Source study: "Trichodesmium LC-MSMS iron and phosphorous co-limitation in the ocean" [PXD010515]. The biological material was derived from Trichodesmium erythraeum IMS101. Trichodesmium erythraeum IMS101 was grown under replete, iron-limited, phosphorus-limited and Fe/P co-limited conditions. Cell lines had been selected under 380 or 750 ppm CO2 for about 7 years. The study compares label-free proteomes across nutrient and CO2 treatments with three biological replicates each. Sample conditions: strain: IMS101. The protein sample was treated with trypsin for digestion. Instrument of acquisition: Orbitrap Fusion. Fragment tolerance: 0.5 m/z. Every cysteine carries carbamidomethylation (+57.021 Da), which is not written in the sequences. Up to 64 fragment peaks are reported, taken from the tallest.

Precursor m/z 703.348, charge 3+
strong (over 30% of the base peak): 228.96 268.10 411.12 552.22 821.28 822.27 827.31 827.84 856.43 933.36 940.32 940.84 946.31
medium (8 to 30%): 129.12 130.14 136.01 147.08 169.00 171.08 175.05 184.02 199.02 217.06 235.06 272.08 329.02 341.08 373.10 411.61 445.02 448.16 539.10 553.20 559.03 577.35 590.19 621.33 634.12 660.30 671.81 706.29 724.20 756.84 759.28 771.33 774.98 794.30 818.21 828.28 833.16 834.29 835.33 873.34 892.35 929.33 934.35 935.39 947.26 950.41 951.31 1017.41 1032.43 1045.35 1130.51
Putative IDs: {"NNPEIIDQVLEPGDYTLR with a sodium ion in place of a proton (+21.982 Da); the site is not settled": 0.90}
Protein's organism: Trichodesmium erythraeum
Measured neutral mass: 2107.022 Da
Peak assignments: 821.28 = y7, 940.84 = y16++, 822.27 = y7 isotope, 552.22 = y4, 827.84 = y14++, 946.31 = b8, 411.12 = y7++, 933.36 = y8-NH3, 228.96 = b2, 136.01 = immonium Y, 724.20 = y6, 553.20 = y4 isotope, 175.05 = y1, 947.26 = b8 isotope, 892.35 = y15++, 818.21 = b7, 771.33 = y13++, 1045.35 = b9, 950.41 = y8, 934.35 = y8-NH3 isotope, 929.33 = b8-NH3, 706.29 = y6-H2O